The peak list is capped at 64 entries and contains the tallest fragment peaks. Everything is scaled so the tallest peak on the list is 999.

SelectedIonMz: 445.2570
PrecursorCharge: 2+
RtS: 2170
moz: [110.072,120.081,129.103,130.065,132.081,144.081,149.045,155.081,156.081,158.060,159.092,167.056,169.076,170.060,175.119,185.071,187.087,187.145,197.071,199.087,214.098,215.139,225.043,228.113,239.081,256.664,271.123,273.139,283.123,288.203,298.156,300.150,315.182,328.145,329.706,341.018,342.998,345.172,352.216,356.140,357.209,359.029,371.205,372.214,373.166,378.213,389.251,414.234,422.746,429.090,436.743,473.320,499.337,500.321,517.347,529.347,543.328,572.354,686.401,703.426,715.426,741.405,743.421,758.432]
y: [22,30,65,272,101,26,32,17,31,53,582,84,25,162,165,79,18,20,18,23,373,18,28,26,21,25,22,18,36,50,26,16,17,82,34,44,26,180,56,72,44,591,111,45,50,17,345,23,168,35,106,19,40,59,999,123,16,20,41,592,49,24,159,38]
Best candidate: WWKTLR (prob. 0.99)
Mass error: +2.7 ppm | Explained intensity: 49% | Source protein: 2-hydroxyacyl-CoA lyase 1 (HACL1, Q9UJ83) | Organism: Homo sapiens | Measured neutral mass: 888.499 Da
Annotation: y4 (517.347) | y5 (703.426) | imm W (159.092) | y3 (389.251) | a2 (345.172) | y1 (175.119) | precursor-NH3²⁺ (436.743) | y4-NH3 (500.321) | y5²⁺ (352.216) | y2 (288.203) | b2 (373.166) | y5-NH3 (686.401) | y4-H2O (499.337) | int. TL-CO (187.145) | int. TL (215.139) | int. WK (315.182)

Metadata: The origin of the sample is Homo sapiens. enzyme=trypsin. Fragmentation technique: HCD.